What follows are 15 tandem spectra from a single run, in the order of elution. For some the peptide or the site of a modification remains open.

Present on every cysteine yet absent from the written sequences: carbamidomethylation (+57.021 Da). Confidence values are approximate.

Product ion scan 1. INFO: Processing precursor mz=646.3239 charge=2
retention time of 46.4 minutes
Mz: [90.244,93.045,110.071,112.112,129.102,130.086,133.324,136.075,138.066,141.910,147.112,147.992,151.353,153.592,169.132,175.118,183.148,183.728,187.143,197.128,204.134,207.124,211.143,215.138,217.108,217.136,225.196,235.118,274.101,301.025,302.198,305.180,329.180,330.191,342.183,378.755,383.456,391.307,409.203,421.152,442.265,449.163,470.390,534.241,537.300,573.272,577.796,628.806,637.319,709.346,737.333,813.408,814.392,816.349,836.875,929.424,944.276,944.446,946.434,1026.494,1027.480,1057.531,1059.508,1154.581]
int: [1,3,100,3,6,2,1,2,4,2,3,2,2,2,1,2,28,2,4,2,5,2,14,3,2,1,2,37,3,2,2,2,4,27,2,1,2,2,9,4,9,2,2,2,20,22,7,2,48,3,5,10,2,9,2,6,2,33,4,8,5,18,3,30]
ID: HPIMFEPLTGK, carrying a sodium ion in place of a proton (+21.982 Da) at an undetermined site
ID confidence: strong, 90%
Ions assigned: {"147.112": "y1 +K", "204.134": "y2 +G", "305.180": "y3 +T", "813.408": "y7", "944.446": "y8 +M", "1057.531": "y9 +I", "1154.581": "y10 +P", "577.796": "y10++", "235.118": "b2 +HP", "573.272": "b10++", "129.102": "y1-H2O", "130.086": "y1-NH3", "217.108": "b2-H2O", "330.191": "b3-H2O", "207.124": "a2", "637.319": "parent-H2O++", "183.148": "PI-CO internal", "187.143": "LT-CO internal", "197.128": "LT-H2O internal", "211.143": "PI internal", "215.138": "LT internal", "342.183": "PIM internal", "110.071": "imm H"}

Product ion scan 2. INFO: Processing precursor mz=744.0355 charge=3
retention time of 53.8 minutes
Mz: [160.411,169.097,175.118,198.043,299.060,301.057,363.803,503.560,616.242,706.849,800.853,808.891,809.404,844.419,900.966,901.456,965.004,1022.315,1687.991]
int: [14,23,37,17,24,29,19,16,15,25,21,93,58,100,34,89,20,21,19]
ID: GN[+0.9840]EKLAGFGGLGQRPNPMTER
ID confidence: strong, 85%
Calculated monoisotopic mass: 2229.0960 Da
Ions assigned: {"175.118": "y1 +R", "706.849": "y13++", "808.891": "y15++ +GF", "844.419": "y16++ +A", "900.966": "y17++ +L", "965.004": "y18++ +K"}

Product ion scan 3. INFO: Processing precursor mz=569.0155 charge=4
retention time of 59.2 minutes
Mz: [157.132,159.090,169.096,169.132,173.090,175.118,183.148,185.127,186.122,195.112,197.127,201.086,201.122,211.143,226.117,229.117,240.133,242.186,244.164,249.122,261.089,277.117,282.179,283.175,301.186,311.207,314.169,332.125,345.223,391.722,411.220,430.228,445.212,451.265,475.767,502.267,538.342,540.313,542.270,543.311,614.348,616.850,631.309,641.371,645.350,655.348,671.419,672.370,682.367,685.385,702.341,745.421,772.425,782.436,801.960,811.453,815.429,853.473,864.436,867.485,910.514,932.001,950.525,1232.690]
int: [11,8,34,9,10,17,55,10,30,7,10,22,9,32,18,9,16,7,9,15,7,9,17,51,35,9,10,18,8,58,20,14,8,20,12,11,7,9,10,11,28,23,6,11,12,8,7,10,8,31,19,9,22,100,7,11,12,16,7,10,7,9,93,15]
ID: unidentified

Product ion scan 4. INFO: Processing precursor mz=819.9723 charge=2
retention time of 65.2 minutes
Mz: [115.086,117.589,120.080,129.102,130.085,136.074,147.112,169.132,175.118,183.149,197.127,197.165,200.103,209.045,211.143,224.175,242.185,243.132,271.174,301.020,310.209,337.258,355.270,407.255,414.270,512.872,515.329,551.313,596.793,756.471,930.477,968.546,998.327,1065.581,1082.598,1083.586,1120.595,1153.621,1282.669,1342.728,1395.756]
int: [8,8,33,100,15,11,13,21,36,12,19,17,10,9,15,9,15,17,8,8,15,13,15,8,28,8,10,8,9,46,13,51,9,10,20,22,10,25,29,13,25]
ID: KLIEANPDQLGGLLR isolated at M+2
ID confidence: very strong, 99%
Calculated monoisotopic mass: 1635.9308 Da
Ions assigned: {"175.118": "y1 +R", "515.329": "y5", "756.471": "y7 +QL", "968.546": "y9 +PD", "1082.598": "y10 +N", "1153.621": "y11 +A", "1282.669": "y12 +E", "1395.756": "y13 +I", "242.185": "b2 +KL", "355.270": "b3 +I", "271.174": "y2-NH3", "224.175": "b2-H2O", "337.258": "b3-H2O", "243.132": "IE internal"}

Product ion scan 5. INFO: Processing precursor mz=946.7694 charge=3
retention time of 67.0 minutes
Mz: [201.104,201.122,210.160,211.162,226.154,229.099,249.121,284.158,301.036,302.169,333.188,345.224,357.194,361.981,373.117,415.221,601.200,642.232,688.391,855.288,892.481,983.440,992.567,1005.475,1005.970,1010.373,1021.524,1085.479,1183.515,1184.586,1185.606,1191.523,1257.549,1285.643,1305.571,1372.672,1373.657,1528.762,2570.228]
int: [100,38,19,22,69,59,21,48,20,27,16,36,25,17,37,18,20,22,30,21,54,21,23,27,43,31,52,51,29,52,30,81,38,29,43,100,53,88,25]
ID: KVPMPDCPSCHGVSTYEGFTLEAVR isolated at M+1
ID confidence: very strong, 99%
Calculated monoisotopic mass: 2836.2983 Da
Ions assigned: {"345.224": "y3 +AVR", "688.391": "y6 +TLE", "892.481": "y8 +GF", "1021.524": "y9 +E", "1184.586": "y10 +Y", "1285.643": "y11 +T", "1372.672": "y12 +S", "1528.762": "y14 +GV", "1005.475": "y18++", "1085.479": "y19++ +C", "1191.523": "y21++ +PD", "1305.571": "y23++ +PM", "210.160": "b2-H2O", "201.104": "PM-CO internal", "229.099": "PM internal", "249.121": "FT internal", "373.117": "PDC internal", "415.221": "TLEA internal", "1005.970": "y18++ 13C"}

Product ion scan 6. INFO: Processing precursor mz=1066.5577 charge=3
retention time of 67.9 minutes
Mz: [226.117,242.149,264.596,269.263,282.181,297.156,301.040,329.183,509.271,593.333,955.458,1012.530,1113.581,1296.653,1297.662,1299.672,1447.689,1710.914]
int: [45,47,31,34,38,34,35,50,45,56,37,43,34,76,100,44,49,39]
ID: QLSPLALM[+15.9949]EGGVKPQAITLTEQGTHAYQAK isolated at M+1
ID confidence: weak, 60%
Ions assigned: {"509.271": "y4", "1447.689": "y13", "242.149": "b2 +QL", "329.183": "b3 +S", "1113.581": "b11", "593.333": "b6-NH3", "282.181": "PLA internal", "297.156": "PQA internal"}

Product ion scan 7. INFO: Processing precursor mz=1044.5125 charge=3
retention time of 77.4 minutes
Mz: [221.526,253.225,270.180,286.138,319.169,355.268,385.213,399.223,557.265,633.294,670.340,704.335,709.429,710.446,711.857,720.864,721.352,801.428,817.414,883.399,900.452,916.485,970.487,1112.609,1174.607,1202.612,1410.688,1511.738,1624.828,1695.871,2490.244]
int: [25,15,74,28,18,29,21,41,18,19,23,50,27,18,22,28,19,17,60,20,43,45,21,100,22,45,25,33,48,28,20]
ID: RLDLTQEQFAHTVGVTYSTVNHWENGK isolated at M+1
ID confidence: weak, 60%
Ions assigned: {"633.294": "y5", "385.213": "b3 +RLD", "1202.612": "b10", "670.340": "b11++ +H", "720.864": "b12++ +T", "1695.871": "b15 +VGV", "711.857": "b12-H2O++"}

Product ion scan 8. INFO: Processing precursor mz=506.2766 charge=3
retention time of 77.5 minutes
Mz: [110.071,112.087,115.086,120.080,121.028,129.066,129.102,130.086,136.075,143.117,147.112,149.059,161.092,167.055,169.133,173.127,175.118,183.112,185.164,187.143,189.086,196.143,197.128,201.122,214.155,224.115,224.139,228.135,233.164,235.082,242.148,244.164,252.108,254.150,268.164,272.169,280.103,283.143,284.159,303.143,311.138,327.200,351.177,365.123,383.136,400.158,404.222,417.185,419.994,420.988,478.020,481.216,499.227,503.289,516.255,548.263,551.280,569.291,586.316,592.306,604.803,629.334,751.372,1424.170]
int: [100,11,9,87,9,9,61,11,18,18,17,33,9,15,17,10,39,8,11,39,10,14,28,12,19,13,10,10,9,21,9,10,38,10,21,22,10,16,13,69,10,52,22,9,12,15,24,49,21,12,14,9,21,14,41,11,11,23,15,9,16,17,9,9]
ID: QLKDTLSTLVNHF isolated at M+1
ID confidence: very strong, 99%
Calculated monoisotopic mass: 1514.8093 Da
Ions assigned: {"303.143": "y2 +HF", "417.185": "y3 +N", "516.255": "y4 +V", "629.334": "y5 +L", "242.148": "b2 +QL", "586.316": "b5 +KDT", "400.158": "y3-NH3", "499.227": "y4-NH3", "224.139": "b2-H2O", "569.291": "b5-NH3", "214.155": "a2", "327.200": "LVN internal", "351.177": "VNH internal", "110.071": "imm H", "120.080": "imm F"}

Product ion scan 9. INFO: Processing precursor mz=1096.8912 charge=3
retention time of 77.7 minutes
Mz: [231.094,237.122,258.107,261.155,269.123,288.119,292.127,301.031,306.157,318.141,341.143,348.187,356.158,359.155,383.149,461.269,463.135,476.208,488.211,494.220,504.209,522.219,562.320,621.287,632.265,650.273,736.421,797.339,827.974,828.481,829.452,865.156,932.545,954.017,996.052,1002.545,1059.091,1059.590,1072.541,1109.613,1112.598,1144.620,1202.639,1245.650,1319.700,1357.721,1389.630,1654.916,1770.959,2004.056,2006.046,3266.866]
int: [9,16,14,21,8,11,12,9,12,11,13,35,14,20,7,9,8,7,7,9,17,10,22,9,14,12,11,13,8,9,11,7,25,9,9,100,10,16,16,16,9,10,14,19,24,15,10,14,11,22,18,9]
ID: AGETYQFSGQTIPHDALIGRPDGTLVTLSGGK isolated at M+2
ID confidence: moderate, 70%
Other candidates: AGETYQFSGQ[+0.9840]TIPHDALIGRPDGTLVTLSGGK isolated at M+1 [very weak, 25%]
Either deamidation, or the instrument picked a heavier isotope.
Ions assigned for the leading candidate: {"261.155": "y3 +GGK", "348.187": "y4 +S", "461.269": "y5 +L", "562.320": "y6 +T", "932.545": "y10", "1144.620": "y12 +PD", "1357.721": "y14 +GR", "1654.916": "y17 +ALI", "827.974": "y17++", "954.017": "y19++ +HD", "2004.056": "y20 +P", "1002.545": "y20++", "1059.091": "y21++ +I", "1109.613": "y22++ +T", "1245.650": "y25++ +SGQ", "1072.541": "y31+++", "258.107": "b3 +AGE", "359.155": "b4 +T", "522.219": "b5 +Y", "650.273": "b6 +Q", "797.339": "b7 +F", "341.143": "b4-H2O", "504.209": "b5-H2O", "632.265": "b6-H2O", "494.220": "a5", "288.119": "GET internal", "292.127": "YQ internal", "828.481": "y17++ 13C", "1059.590": "y21++ 13C"}

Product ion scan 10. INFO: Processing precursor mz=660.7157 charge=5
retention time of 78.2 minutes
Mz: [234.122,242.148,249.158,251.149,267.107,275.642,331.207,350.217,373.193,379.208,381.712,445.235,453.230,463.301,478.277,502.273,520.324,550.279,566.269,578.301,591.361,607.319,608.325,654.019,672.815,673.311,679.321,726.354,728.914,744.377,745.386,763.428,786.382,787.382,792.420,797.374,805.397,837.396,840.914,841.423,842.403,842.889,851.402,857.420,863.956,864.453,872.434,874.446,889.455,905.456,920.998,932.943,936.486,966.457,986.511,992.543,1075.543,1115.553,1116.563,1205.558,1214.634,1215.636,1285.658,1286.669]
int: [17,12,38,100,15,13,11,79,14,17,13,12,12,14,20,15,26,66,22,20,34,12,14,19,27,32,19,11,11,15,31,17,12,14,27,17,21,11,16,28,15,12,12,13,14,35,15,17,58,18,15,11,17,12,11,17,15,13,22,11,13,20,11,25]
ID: IHVIGASNEQN[+0.9840]GM[+15.9949]FSVEKHEWPIEPFMR
ID confidence: moderate, 65%
Other candidates: IHVIGASN[+0.9840]EQNGM[+15.9949]FSVEKHEWPIEPFMR [very weak, 10%]; IHVIGASNEQNGM[+15.9949]FSVEKHEWPIEPFMR isolated at M+1 [very weak, 5%]
Ions assigned for the leading candidate: {"453.230": "y3 +FMR", "550.279": "y4 +P", "275.642": "y4++", "679.321": "y5 +E", "792.420": "y6 +I", "889.455": "y7 +P", "445.235": "y7++", "1075.543": "y8 +W", "251.149": "b2 +IH", "350.217": "b3 +V", "463.301": "b4 +I", "520.324": "b5 +G", "591.361": "b6 +A", "851.402": "b16++", "872.434": "y7-NH3", "726.354": "y11-H2O++", "840.914": "y13-NH3++", "842.403": "b16-H2O++", "842.889": "b16-NH3++", "242.148": "IGA internal", "267.107": "HE internal", "841.423": "y13-NH3++ 13C"}

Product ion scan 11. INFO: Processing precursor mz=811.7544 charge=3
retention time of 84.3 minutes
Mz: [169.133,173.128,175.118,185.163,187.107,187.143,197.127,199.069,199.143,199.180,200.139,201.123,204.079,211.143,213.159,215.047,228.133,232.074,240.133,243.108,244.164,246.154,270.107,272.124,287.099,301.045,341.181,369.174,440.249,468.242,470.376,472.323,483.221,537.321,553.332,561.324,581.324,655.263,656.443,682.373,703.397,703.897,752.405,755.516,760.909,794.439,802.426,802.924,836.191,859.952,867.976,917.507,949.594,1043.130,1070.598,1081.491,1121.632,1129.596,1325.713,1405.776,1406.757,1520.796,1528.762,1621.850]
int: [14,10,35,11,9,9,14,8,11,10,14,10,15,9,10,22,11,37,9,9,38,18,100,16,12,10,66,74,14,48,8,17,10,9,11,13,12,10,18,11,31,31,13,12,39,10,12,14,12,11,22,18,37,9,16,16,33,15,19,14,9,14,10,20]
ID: ACPGDVVITN[+0.9840]GNIGDHGVAILLAR
ID confidence: strong, 95%
Calculated monoisotopic mass: 2432.2482 Da
Ions assigned: {"175.118": "y1 +R", "246.154": "y2 +A", "472.323": "y4 +LL", "656.443": "y6 +AI", "755.516": "y7 +V", "949.594": "y9 +HG", "1121.632": "y11 +GD", "561.324": "y11++", "1405.776": "y14 +GNI", "703.397": "y14++", "1520.796": "y15 +N[+0.9840]", "760.909": "y15++", "1621.850": "y16 +T", "867.976": "y17++ +I", "917.507": "y18++ +V", "232.074": "b2 +AC", "752.405": "y15-NH3++", "802.426": "y16-H2O++", "802.924": "y16-NH3++", "204.079": "a2", "228.133": "GVA internal", "270.107": "PGD internal", "272.124": "GDV internal", "287.099": "N[+0.9840]GN internal", "369.174": "PGDV internal", "468.242": "PGDVV internal", "581.324": "PGDVVI internal", "703.897": "y14++ 13C"}

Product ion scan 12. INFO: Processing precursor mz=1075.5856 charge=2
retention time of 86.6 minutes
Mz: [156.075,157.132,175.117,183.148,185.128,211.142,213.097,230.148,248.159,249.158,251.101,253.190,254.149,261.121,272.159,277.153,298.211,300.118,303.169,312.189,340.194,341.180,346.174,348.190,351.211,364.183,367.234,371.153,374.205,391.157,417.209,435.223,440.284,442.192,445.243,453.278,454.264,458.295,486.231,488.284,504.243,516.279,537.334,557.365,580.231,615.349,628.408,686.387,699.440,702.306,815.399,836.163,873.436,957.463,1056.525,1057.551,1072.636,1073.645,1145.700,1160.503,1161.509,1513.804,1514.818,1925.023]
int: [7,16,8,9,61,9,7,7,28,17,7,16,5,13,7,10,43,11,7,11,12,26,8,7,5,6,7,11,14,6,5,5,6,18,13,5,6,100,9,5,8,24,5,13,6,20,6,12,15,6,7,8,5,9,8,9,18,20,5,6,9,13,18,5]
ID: IALYSSPSDAAPYIAAVPLTK isolated at M+2
ID confidence: strong, 90%
Calculated monoisotopic mass: 2147.1514 Da
Ions assigned: {"248.159": "y2 +TK", "458.295": "y4 +PL", "557.365": "y5 +V", "699.440": "y7 +AA", "1072.636": "y10 +PYI", "185.128": "b2 +IA", "298.211": "b3 +L", "230.148": "y2-H2O", "440.284": "y4-H2O", "157.132": "a2", "300.118": "PSD internal", "312.189": "PLT internal", "346.174": "LYS-H2O internal", "348.190": "ALY internal", "364.183": "LYS internal", "371.153": "PSDA internal", "374.205": "PYI internal", "435.223": "ALYS internal", "442.192": "PSDAA internal", "445.243": "APYI internal", "516.279": "PYIAA internal", "615.349": "PYIAAV internal", "1073.645": "y10 13C"}

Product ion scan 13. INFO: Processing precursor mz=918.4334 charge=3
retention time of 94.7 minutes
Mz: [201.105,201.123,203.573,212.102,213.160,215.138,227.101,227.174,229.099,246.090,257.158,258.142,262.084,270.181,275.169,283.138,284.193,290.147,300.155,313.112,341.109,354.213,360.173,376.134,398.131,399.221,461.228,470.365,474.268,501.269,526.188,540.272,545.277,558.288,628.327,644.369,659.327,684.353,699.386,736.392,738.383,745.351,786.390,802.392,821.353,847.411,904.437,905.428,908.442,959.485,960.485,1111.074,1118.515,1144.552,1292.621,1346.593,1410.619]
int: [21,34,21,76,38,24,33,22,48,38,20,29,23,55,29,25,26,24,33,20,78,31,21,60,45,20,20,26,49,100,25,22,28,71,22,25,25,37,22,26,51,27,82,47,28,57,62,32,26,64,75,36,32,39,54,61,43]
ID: VGLLDADLYGPNIPMM[+15.9949]MGSTTGPEQK isolated at M+2
ID confidence: very weak, 30%
Other candidates: VGLLDADLYGPNIPMMM[+15.9949]GSTTGPEQK isolated at M+2 [very weak, 25%]; VGLLDADLYGPNIPM[+15.9949]MMGSTTGPEQK isolated at M+2 [very weak, 15%]; VGLLDADLYGPN[+0.9840]IPM[+15.9949]MMGSTTGPEQK isolated at M+1 [very weak, 15%]
Ions assigned for the leading candidate: {"275.169": "y2 +QK", "501.269": "y4 +PE", "558.288": "y5 +G", "659.327": "y6 +T", "847.411": "y8 +ST", "904.437": "y9 +G", "1410.619": "y13", "270.181": "b3 +VGL", "684.353": "b7", "960.485": "b9 +LY", "257.158": "y2-H2O", "258.142": "y2-NH3", "540.272": "y5-H2O", "1118.515": "y21-H2O++", "300.155": "LDA internal", "376.134": "PMM[+15.9949] internal", "399.221": "GLLD internal"}

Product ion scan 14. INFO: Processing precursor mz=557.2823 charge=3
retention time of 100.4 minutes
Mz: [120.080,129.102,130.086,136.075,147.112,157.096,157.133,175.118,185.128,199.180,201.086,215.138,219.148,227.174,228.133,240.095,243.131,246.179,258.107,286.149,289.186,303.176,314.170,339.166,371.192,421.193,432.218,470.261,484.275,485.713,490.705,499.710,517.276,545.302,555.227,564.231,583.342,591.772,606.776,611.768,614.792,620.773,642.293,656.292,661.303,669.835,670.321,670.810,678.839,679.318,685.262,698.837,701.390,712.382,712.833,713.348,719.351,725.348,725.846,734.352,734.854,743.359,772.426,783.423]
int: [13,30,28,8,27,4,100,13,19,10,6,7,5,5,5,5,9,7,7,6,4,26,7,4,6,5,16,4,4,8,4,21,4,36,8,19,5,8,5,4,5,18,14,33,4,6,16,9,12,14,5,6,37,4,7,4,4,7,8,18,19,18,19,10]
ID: AIESMSVLELAELVK plus a calcium ion in place of two protons (+37.947 Da), site not determined
ID confidence: very weak, 35%
Ions assigned: {"147.112": "y1 +K", "246.179": "y2 +V", "678.839": "y12++", "743.359": "y13++ +E", "185.128": "b2 +AI", "314.170": "b3 +E", "129.102": "y1-H2O", "130.086": "y1-NH3", "669.835": "y12-H2O++", "670.321": "y12-NH3++", "734.352": "y13-H2O++", "157.133": "a2", "734.854": "y13-H2O++ 13C"}

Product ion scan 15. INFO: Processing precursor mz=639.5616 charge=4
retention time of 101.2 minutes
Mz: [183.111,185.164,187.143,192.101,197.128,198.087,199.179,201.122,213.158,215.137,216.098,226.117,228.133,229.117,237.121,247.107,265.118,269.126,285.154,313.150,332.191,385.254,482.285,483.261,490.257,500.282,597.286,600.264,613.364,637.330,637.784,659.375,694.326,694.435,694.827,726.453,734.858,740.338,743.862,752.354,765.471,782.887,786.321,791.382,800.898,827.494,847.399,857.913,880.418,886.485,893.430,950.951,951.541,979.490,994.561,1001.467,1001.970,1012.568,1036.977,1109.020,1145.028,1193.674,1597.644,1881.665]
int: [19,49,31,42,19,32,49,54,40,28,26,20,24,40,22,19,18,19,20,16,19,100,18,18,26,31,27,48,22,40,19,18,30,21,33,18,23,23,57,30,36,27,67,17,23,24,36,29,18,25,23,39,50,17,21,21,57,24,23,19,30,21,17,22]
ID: unidentified

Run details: The sample analysed here came from Nitrospira moscoviensis. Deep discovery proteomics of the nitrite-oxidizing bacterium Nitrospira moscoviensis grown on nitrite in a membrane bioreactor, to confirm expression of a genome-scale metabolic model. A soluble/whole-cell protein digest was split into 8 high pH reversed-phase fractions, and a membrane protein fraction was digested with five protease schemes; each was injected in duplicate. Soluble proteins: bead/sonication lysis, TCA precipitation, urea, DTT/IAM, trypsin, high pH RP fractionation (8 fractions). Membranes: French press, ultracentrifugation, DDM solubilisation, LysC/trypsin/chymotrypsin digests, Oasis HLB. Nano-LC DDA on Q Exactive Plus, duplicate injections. Digestion protease: trypsin.